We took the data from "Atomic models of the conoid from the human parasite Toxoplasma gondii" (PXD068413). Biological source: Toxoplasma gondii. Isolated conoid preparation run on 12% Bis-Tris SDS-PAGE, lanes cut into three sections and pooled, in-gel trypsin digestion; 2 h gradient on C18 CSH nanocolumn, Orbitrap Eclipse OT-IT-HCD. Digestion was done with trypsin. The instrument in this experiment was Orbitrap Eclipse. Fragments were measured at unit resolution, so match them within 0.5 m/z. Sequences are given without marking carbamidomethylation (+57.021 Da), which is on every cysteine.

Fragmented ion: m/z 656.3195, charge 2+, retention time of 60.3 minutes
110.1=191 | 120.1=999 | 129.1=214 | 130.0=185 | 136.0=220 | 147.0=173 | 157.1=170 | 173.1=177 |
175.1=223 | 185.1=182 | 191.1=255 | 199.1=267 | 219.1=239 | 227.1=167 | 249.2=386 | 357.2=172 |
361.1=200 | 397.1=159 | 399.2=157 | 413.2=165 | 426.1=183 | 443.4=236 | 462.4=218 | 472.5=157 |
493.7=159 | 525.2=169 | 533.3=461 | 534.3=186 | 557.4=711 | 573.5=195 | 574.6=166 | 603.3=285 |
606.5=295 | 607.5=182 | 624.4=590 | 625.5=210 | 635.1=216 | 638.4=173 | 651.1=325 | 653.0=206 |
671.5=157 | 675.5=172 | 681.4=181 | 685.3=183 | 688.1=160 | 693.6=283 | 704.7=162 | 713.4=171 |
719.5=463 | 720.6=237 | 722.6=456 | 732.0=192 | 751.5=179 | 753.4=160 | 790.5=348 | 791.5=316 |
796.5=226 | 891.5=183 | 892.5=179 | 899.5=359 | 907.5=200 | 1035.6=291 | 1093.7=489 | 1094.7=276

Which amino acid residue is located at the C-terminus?
Arginine, R.

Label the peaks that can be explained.
* 175.1 = y1 +R
* 462.4 = y4 +SLS
* 533.3 = y5 +A
* 719.5 = y6 +W
* 790.5 = y7 +A
* 891.5 = y8 +T
* 1093.7 = y10 +SD
* 219.1 = b2 +FA
* 157.1 = y1-H2O
* 357.2 = y3-H2O
* 191.1 = a2
* 534.3 = y5 iso1
* 720.6 = y6 iso1
* 1094.7 = y10 iso1

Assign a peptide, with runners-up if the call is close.
FASDTAWASLSR, almost certain, 99%

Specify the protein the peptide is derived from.
Kinetochore protein NDC80 (TGME49_260420, S8F4A9), residues 478 to 489.